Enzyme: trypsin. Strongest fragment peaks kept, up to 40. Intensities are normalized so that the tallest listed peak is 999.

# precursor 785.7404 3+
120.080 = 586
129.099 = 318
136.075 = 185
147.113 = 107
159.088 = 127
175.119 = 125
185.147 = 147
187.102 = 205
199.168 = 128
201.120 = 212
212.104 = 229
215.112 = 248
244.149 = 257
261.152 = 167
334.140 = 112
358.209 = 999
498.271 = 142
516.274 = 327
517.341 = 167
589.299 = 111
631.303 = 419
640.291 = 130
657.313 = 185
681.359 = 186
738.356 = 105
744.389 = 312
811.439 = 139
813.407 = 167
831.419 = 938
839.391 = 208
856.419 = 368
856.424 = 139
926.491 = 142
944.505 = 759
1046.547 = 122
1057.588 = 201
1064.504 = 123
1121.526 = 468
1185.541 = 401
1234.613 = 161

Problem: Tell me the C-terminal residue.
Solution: Lysine [K].

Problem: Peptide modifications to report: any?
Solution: None.

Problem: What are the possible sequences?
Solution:
* VDVTNQQAVDDLLLSLDGTPNK (99%)

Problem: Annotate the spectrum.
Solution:
y1	147.113
y2	261.152
y3	358.209
y5	516.274
y6	631.303
y7	744.389
y8	831.419
y9	944.505
y10	1057.588
b6	657.313
b8	856.419
b11	1185.541
y5-H2O	498.271
y8-H2O	813.407
y9-H2O	926.491
b6-NH3	640.291
b8-NH3	839.391
internal-PN	212.104

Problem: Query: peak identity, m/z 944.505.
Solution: m/z 944.505 is labelled y9, which refers to the last 9 residues (LSLDGTPNK), charge 1+.

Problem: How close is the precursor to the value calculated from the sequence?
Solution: The theoretical m/z is 785.7395, which gives an error of +1.2 ppm.

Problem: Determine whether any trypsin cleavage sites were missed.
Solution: No missed sites.